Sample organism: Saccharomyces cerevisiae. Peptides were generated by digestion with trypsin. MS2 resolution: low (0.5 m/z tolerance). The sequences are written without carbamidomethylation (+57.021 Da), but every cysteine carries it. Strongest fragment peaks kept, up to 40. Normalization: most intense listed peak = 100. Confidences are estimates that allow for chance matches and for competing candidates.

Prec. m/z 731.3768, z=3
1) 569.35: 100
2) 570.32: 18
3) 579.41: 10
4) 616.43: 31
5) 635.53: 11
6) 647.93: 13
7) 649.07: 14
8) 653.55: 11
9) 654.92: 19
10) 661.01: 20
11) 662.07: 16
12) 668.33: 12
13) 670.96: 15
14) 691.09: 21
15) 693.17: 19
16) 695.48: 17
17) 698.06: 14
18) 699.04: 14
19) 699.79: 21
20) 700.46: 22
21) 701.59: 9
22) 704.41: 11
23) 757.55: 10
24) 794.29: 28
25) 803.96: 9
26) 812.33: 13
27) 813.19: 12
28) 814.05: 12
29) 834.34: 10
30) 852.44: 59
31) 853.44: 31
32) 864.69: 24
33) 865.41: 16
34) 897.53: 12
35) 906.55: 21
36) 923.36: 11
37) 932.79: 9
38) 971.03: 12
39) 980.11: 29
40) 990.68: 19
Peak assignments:
m/z 569.35: y5
m/z 668.33: y6
m/z 852.44: y8
m/z 635.53: y11^2+
m/z 699.79: y12^2+
m/z 757.55: y13^2+
m/z 864.69: y15^2+
m/z 990.68: y17^2+
m/z 794.29: b7
m/z 923.36: b8
m/z 670.96: b11^2+
m/z 812.33: b14^2+
m/z 570.32: y5 13C
m/z 853.44: y8 13C
Top hit: VIDHTLDEKECPSVPPTVR
Confidence in the match: 99%
Modified residues: only the fixed ones
Chemical formula: C94H154N26O32S
Calculated mass: 2191.0943 Da
Error: +6.5 ppm
Intensity explained: 48%
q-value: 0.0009
Residues the ladder does not order: V1-I2, D3-H4, T5-L6, K9-C11, P12-S13, P15-R19